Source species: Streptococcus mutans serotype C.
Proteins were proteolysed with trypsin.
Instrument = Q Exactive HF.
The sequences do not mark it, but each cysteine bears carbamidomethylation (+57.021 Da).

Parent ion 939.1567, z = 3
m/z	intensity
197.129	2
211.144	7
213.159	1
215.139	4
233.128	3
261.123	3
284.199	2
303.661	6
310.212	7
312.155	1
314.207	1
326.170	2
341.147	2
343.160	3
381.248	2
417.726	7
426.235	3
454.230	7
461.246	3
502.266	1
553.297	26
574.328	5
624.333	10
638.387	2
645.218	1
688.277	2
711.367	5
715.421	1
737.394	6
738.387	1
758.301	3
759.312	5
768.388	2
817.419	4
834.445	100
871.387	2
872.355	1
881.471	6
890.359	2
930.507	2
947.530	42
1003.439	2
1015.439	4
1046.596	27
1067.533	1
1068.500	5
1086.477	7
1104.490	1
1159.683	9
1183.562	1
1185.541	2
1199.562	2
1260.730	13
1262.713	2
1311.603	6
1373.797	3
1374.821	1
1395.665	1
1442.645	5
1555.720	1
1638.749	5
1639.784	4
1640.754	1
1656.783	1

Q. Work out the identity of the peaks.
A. 461.246 y4 | 574.328 y5 | 737.394 y6 | 834.445 y7 | 417.726 y7(2+) | 947.530 y8 | 1046.596 y9 | 1159.683 y10 | 1260.730 y11 | 341.147 b4 | 454.230 b5 | 553.297 b6 | 624.333 b7 | 711.367 b8 | 768.388 b9 | 881.471 b10 | 1067.533 b12 | 1311.603 b14 | 1442.645 b15 | 1555.720 b16 | 1656.783 b17 | 817.419 y7-NH3 | 930.507 y8-NH3 | 426.235 a5 | 197.129 internal LT-H2O | 211.144 internal PL | 213.159 internal LV | 215.139 internal LT | 233.128 internal PY-CO | 261.123 internal PY | 284.199 internal LVA | 310.212 internal PLV | 314.207 internal TLV | 326.170 internal DPL | 381.248 internal PLVA | 502.266 internal PYIQ

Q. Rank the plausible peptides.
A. GADPLVASGIGEEDMLTLVLPYIQSAR [very strong]

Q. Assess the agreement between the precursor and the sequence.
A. The calculated m/z comes out at 939.1564, for an error of +0.3 ppm.

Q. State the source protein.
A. Dipeptidase (IGS65_001815, A0AAX1K648), residues 105 to 131.